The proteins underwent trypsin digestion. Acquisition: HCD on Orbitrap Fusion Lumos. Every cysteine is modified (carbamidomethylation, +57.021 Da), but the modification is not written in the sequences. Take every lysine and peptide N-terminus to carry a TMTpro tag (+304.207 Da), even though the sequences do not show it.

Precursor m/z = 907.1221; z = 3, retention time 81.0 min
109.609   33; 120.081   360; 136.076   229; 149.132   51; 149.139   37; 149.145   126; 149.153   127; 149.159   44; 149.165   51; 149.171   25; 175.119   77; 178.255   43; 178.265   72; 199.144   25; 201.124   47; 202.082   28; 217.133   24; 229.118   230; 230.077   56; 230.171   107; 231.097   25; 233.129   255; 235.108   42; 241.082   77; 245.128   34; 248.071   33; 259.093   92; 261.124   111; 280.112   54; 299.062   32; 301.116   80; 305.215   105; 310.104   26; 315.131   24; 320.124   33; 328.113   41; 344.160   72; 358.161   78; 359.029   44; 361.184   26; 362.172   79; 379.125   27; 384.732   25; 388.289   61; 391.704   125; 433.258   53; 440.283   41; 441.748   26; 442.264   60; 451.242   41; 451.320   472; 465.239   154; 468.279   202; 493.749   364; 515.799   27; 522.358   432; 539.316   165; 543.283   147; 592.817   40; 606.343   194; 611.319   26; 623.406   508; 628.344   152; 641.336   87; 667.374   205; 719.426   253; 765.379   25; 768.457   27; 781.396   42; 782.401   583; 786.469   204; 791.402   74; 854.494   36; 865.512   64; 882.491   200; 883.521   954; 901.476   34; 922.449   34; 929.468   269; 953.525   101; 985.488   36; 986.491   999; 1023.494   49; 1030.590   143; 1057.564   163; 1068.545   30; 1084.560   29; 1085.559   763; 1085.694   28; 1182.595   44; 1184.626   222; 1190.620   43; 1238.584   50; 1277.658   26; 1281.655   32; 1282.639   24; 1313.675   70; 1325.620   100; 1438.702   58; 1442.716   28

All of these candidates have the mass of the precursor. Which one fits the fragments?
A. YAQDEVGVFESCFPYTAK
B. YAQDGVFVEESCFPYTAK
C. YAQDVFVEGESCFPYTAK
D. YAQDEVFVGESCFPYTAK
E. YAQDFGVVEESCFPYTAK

Answer: E
Compare the matched b and y ions: 16 for A, 18 for B, 16 for C, 16 for D and 20 for E.

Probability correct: 99%
Assigned peaks: 986.491 b6, 883.521 y5, 1085.559 b7, 782.401 b4, 623.406 y3, 451.320 y1, 522.358 y2, 120.081 imm. F, 929.468 b5, 233.129 internal PY-CO, 229.118 internal VE, 136.076 imm. Y, 1184.626 b8, 667.374 b3, 786.469 y4, 468.279 b1, 539.316 b2, 1057.564 a7, 1030.590 y6, 261.124 internal PY, 305.215 tag ion, 259.093 internal EE, 362.172 internal PYT, 358.161 internal VEE, 241.082 internal EE-H2O, 344.160 internal PYT-H2O, 1313.675 b9, 865.512 y5-H2O, 442.264 y5++, 433.258 y5-H2O++, 201.124 internal VE-CO, 1190.620 y7, 440.283 a1, 901.476 a5, 245.128 internal FP, 320.124 internal DFG, 248.071 internal SC, 1442.716 b10, 768.457 y4-H2O, 515.799 y6++, 1277.658 y8, 231.097 internal EE-CO, 384.732 y4-H2O++, 765.379 b4-NH3, 199.144 internal VV, 217.133 internal FP-CO, 315.131 internal AQD